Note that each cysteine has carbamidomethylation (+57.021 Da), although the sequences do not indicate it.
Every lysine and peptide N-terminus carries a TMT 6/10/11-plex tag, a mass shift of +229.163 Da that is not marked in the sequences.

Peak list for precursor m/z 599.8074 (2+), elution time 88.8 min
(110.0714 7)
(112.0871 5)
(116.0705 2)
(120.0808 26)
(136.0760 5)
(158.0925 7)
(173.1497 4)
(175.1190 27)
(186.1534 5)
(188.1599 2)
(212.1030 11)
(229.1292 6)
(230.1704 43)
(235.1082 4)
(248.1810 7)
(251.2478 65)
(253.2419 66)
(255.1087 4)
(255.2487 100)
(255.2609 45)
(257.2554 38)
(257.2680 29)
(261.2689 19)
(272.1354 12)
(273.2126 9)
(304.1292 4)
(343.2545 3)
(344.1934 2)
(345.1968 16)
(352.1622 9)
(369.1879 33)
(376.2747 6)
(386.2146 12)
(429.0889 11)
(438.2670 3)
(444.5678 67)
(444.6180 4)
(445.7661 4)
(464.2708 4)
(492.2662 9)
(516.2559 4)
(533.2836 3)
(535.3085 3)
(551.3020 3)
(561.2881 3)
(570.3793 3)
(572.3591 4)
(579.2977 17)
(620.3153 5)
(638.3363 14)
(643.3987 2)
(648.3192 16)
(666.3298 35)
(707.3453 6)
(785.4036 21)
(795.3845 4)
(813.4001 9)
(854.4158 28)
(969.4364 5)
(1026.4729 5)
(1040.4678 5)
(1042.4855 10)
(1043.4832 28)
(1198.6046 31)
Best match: DFSSFPNR
Probability correct: 99%
Precursor error: +1.8 ppm; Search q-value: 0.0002
Ion assignments: 175.1190 [y1]; 386.2146 [y3]; 533.2836 [y4]; 620.3153 [y5]; 707.3453 [y6]; 854.4158 [y7]; 345.1968 [b1]; 492.2662 [b2]; 579.2977 [b3]; 666.3298 [b4]; 813.4001 [b5]; 158.0925 [y1-17]; 272.1354 [y2-17]; 369.1879 [y3-17]; 516.2559 [y4-17]; 561.2881 [b3-18]; 648.3192 [b4-18]; 795.3845 [b5-18]; 464.2708 [a2]; 551.3020 [a3]; 638.3363 [a4]; 785.4036 [a5]; 1198.6046 [precursor]; 112.0871 [immonium R-17]; 120.0808 [immonium F]; 230.1704 [tag ion]

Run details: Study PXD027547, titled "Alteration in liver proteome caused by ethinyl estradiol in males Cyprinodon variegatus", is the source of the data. The biological source of the sample is Cyprinodon variegatus. Sample conditions: run type: fraction series; material: liver; sex: male; TMT mix: 5 ethinyl estradiol 100 ng/L pools and 5 solvent control (DMSO) pools; time: 7 days exposure. The protease here was trypsin. The instrument in this experiment was LTQ Orbitrap Elite.